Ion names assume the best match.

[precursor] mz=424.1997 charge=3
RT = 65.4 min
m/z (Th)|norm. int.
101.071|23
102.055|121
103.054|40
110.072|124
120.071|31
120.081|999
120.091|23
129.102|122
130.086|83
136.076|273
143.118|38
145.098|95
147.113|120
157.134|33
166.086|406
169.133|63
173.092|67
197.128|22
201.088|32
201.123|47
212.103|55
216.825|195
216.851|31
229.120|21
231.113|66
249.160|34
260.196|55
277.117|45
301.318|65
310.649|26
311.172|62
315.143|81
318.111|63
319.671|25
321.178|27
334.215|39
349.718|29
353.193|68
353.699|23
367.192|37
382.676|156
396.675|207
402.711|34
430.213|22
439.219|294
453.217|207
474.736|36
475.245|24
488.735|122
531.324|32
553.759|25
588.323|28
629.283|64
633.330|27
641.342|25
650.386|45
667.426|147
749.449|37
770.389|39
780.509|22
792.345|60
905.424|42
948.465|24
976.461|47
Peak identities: {"imm E": 102.055, "imm H": 110.072, "imm F": 120.081, "imm Y": 136.076, "y1": 166.086, "internal-AE-CO": 173.092, "internal-AE": 201.088, "y2-H2O": 277.117, "b5 2+": 315.143, "b3-H2O": 318.111, "b6 2+": 396.675, "b7 2+": 453.217, "b8 2+": 488.735, "b5": 629.283, "b6": 792.345, "b7": 905.424, "a8": 948.465, "b8": 976.461}
Proposed sequence: GDYHRYLAEF (high, 95%)
Molecular formula: C59H79N15O17 | Precursor mass error: -0.4 ppm | Bond coverage: 5 of 9 | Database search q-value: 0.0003 | Observed mass: 1269.577 Da | Termini: one end was not made by the enzyme

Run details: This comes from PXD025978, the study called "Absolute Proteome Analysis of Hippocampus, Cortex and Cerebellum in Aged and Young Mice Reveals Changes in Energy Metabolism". The analysed material came from Mus musculus. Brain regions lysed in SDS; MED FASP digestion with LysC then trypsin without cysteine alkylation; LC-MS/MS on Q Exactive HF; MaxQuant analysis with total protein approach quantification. Sample details: strain: C57BL/10J; extract: SDS lysate, MED FASP LysC and trypsin digest. Enzymatic digestion was performed using trypsin. Acquisition details: instrument Q Exactive HF, fragmentation HCD.